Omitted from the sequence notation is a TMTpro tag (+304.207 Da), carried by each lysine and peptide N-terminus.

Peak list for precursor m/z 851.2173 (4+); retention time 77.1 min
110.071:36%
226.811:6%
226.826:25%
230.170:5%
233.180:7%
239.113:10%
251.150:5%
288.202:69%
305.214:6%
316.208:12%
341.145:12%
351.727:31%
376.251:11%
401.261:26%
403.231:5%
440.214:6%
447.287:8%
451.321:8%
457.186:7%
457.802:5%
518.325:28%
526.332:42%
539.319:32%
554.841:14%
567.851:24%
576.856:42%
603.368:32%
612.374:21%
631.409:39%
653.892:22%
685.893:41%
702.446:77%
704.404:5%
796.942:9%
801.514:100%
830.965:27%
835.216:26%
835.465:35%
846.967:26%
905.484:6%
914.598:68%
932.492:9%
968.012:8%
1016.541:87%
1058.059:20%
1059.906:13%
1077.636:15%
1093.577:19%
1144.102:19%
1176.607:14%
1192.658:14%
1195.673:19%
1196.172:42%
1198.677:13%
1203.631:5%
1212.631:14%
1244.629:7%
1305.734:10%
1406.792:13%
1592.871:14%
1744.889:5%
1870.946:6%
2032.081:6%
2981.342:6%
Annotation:
288.20  y2
403.23  y3
1077.64  y6
539.32  y6 2+
1192.66  y7
1305.73  y8
1406.79  y9
1592.87  y10
796.94  y10 2+
932.49  y13 2+
968.01  y14 2+
2032.08  y15
1016.54  y15 2+
1244.63  y19 2+
376.25  b1
447.29  b2
518.33  b3
631.41  b4
702.45  b5
801.51  b6
914.60  b7
526.33  b8 2+
576.86  b9 2+
612.37  b10 2+
685.89  b11 2+
1212.63  y19-CH4SO 2+
567.85  b9-H2O 2+
603.37  b10-H2O 2+
835.22  prec-CH4SO 4+
846.97  prec-NH3 4+
239.11  internal HT
251.15  internal IH
341.15  internal PAGD
440.21  internal PAGDV
457.19  internal HTAM(ox)
110.07  H immonium
305.21  intact tag
835.47  prec-CH4SO 4+ 13C
Top candidate: AAAIAVIHTAM(ox)PAGDVWTIDQNKDLR
ID confidence: very high
Mods: oxidation on M11; Calculated mass: 3400.8422 Da; Precursor mass error: -0.6 ppm; Explained intensity: 73%; Bonds covered: 20 of 25; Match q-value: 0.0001; From protein: Fimbrial protein pilA (pilA, Q6MNG6); Protein positions: 158-183; Stretches of unproven order: G14-V16, Q21-K23, L25-R26

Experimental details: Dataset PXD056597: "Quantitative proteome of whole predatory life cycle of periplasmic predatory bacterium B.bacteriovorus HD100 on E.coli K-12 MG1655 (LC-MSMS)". Derived from Bdellovibrio bacteriovorus HD100. The sample: strain: HD100 and K-12 MG1655; material: cell pellet; genotype: wild type; medium: Ca/HEPES buffer. Enzyme used for proteolysis: trypsin. The mass spectrometer was Orbitrap Fusion Lumos.